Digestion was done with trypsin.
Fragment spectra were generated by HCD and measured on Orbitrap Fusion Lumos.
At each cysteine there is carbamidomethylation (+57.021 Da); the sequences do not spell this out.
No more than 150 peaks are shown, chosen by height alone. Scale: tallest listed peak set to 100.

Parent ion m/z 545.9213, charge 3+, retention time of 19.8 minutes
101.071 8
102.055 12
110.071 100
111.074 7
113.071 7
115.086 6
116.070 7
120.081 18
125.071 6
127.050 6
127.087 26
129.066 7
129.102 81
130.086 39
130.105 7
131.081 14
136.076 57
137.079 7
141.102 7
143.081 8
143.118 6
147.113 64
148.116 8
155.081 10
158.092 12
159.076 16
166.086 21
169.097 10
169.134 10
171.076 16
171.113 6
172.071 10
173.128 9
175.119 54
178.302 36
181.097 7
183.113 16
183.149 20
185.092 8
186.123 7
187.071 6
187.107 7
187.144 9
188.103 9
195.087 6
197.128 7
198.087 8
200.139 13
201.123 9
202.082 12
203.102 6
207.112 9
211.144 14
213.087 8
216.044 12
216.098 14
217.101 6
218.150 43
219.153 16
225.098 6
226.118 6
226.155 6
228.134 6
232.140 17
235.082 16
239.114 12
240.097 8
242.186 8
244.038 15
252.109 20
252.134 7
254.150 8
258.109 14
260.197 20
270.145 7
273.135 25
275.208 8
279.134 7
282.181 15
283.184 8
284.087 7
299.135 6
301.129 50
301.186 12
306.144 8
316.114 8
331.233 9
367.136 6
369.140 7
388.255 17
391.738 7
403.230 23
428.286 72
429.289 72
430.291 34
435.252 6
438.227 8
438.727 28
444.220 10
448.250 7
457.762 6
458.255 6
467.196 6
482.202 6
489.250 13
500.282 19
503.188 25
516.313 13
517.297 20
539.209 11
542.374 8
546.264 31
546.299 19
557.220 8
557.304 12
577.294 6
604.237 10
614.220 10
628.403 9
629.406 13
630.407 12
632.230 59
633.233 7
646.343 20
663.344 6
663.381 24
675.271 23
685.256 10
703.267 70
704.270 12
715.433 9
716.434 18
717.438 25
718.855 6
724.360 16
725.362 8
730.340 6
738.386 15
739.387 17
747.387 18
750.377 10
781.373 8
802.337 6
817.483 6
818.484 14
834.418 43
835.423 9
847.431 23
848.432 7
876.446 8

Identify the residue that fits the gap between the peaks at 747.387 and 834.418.
Spacing 87.031 -> serine (S), residue mass 87.032.

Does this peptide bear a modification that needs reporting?
None to report.

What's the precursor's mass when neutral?
Result 1634.742 Da; calc: (m/z − 1.00728) × 3.

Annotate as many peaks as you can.
* 147.113 = y1
* 260.197 = y2
* 331.233 = y3
* 388.255 = y4
* 517.297 = y5
* 646.343 = y6
* 747.387 = y7
* 834.418 = y8
* 301.129 = b2
* 503.188 = b4
* 632.230 = b5
* 703.267 = b6
* 802.337 = b7
* 129.102 = y1-H2O
* 130.086 = y1-NH3
* 242.186 = y2-H2O
* 614.220 = b5-H2O
* 685.256 = b6-H2O
* 273.135 = a2
* 604.237 = a5
* 675.271 = a6
* 240.097 = int(EGA-H2O)
* 258.109 = int(EGA)
* 316.114 = int(DEA)
* 102.055 = imm(E)
* 110.071 = imm(H)
* 136.076 = imm(Y)
* 111.074 = imm(H) iso1
* 130.105 = y1-H2O iso1
* 137.079 = imm(Y) iso1
* 148.116 = y1 iso1
* 633.233 = b5 iso1
* 704.270 = b6 iso1
* 835.423 = y8 iso1

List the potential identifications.
* HYSDEAVSTEEGAIK: confident, 99%